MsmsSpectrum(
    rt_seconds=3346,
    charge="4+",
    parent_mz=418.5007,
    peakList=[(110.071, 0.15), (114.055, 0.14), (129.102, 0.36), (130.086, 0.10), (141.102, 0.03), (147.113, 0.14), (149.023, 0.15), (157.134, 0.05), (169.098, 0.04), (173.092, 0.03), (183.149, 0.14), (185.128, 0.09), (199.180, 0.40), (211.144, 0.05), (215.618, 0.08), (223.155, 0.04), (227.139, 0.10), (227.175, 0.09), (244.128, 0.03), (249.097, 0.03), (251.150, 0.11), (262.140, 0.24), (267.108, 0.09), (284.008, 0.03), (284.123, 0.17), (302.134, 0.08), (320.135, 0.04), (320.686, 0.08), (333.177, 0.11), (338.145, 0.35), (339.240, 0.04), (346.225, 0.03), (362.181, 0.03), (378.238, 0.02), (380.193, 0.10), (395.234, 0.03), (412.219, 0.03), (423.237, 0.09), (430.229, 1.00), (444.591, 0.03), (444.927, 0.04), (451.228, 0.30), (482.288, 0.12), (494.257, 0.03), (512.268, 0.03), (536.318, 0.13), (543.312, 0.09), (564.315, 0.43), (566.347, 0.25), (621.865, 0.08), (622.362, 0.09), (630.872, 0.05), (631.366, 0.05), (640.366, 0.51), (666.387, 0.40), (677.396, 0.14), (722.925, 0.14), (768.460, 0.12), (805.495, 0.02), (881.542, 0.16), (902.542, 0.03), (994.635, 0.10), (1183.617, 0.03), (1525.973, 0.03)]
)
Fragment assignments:
147.11: y1+ +K
262.14: y2+ +D
333.18: y3+ +A
430.23: y4+ +P
215.62: y4++
543.31: y5+ +L
640.37: y6+ +P
320.69: y6++
768.46: y7+ +K
881.54: y8+ +L
994.64: y9+ +L
566.35: y10++ +H
630.87: y11++ +E
666.39: y12++ +A
444.59: y12+++
722.93: y13++ +L
482.29: y13+++
114.06: b1+ +(+42.01)-A
227.14: b2+ +L
129.10: y1-H2O+
130.09: y1-NH3+
244.13: y2-H2O+
412.22: y4-H2O+
622.36: y6-H2O+
621.87: y11-H2O++
141.10: internal PA-CO
157.13: internal LA-CO
169.10: internal PA
183.15: internal PL-CO
185.13: internal LA
199.18: internal LL-CO
211.14: internal PL
223.16: internal HL-CO
227.18: internal LL
249.10: internal EH-H2O
251.15: internal HL
267.11: internal EH
284.12: internal PAD
320.14: internal AEH-H2O
338.15: internal AEH
339.24: internal LKP
362.18: internal EHL-H2O
380.19: internal EHL
451.23: internal LAEH
494.26: internal PLPAD
110.07: H immonium
444.93: y12+++ isotope
Suggested sequence: (+42.01)-ALLAEHLLKPLPADK
Assignment confidence: 99%
Formula: C78H131N19O21
Source protein: Glycolipid transfer protein (GLTP, Q9NZD2)
Protein positions: 2-16
Taxon: Homo sapiens
Observed mass: 1669.974 Da
Order not shown by the fragments: none

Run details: The sample was sourced from Homo sapiens. Protein digestion was performed with trypsin. Ion dissociation was performed by HCD.